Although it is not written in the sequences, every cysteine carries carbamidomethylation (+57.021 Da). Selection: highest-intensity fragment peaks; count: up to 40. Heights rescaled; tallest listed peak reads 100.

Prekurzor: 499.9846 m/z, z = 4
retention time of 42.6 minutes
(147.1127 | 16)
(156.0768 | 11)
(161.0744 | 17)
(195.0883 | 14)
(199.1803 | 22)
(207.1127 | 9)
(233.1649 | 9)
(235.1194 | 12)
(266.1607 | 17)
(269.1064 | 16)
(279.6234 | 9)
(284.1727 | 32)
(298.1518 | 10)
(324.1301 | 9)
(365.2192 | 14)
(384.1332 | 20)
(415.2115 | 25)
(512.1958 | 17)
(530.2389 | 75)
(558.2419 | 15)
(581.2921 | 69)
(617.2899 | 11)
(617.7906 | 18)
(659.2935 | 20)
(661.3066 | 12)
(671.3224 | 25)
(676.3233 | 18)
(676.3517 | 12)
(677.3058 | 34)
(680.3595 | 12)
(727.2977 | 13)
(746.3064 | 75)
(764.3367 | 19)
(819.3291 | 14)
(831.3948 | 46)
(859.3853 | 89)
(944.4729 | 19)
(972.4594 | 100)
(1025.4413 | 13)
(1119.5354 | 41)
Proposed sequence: GMGHEPHLLFNSFDMHK 0.99
Calculated monoisotopic mass: 1995.9084 Da
Mass error: +0.5 ppm
Share of listed intensity explained: 73%
Bonds covered: 11 of 16
Protein match: Acetyl-CoA hydrolase (SMACR_09176, A0A8S8ZFY2)
Protein positions: 497-513
Precursor neutral mass: 1995.909 Da
Explained peaks:
(147.1127 | 16) y1
(156.0768 | 11) unknown
(161.0744 | 17) a2
(195.0883 | 14) internal-GH
(199.1803 | 22) unknown
(207.1127 | 9) unknown
(233.1649 | 9) unknown
(235.1194 | 12) internal-PH
(266.1607 | 17) y2-H2O
(269.1064 | 16) internal-MH
(279.6234 | 9) unknown
(284.1727 | 32) y2
(298.1518 | 10) unknown
(324.1301 | 9) internal-GHE
(365.2192 | 14) unknown
(384.1332 | 20) internal-DMH
(415.2115 | 25) y3
(512.1958 | 17) b5
(530.2389 | 75) y4
(558.2419 | 15) unknown
(581.2921 | 69) unknown
(617.2899 | 11) b11++
(617.7906 | 18) y10-NH3++
(659.2935 | 20) y5-H2O
(661.3066 | 12) unknown
(671.3224 | 25) unknown
(676.3233 | 18) unknown
(676.3517 | 12) unknown
(677.3058 | 34) y5
(680.3595 | 12) unknown
(727.2977 | 13) unknown
(746.3064 | 75) b7
(764.3367 | 19) y6
(819.3291 | 14) unknown
(831.3948 | 46) a8
(859.3853 | 89) b8
(944.4729 | 19) a9
(972.4594 | 100) b9
(1025.4413 | 13) y8
(1119.5354 | 41) b10
Probable co-eluting peptide: LGHFGM(+15.99)CVTDFAK (3+), giving 365.2192: y3, 581.2921: y5, 680.3595: y6, 819.3291: b7

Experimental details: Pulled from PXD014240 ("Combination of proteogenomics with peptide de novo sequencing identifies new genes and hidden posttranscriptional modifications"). The biological source of the sample is Sordaria macrospora. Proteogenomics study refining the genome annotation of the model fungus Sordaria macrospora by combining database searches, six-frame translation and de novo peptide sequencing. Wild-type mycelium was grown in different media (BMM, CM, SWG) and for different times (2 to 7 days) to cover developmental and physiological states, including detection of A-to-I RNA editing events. Recorded for this sample: strain: R19027 (wild type); genotype: wild type; genome: PRJNA391581; material: mycelium; time: 7 days; medium: BMM liquid medium; method: trypsin digestion, pH 8. The protein sample was treated with trypsin for digestion.